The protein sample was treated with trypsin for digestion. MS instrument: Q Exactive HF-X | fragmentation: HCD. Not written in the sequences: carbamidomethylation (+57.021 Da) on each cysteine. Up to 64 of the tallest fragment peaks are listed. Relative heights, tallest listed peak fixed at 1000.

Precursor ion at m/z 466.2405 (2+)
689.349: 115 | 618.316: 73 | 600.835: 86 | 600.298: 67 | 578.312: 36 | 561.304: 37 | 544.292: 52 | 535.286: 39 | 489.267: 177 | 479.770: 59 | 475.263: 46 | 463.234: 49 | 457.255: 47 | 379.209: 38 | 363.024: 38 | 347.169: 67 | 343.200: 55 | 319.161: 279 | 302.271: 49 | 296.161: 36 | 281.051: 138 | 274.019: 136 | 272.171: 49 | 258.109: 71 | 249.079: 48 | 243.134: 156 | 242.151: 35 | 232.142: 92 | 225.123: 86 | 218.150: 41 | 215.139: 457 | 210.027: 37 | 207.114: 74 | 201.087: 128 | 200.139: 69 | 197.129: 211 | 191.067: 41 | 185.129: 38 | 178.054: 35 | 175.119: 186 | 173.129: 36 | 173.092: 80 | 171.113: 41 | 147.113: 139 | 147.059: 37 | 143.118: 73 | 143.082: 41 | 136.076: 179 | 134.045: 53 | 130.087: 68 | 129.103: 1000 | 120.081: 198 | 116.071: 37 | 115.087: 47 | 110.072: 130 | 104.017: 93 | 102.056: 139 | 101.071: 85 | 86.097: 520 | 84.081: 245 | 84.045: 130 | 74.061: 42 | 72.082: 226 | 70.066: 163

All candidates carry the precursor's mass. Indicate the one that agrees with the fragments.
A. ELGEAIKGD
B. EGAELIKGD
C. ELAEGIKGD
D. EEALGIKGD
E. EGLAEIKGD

Choice C (ELAEGIKGD).

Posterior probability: 0.98
Peaks accounted for:
86.097 L/I immonium
215.139 a2
319.161 y3
84.081 K-NH3 immonium
489.267 y5
243.134 b2
102.056 a1
84.045 E-H2O immonium
689.349 y7
225.123 b2-H2O
618.316 y6
258.109 int(AEG)
600.298 y6-H2O
134.045 y1
191.067 y2
296.161 b3-H2O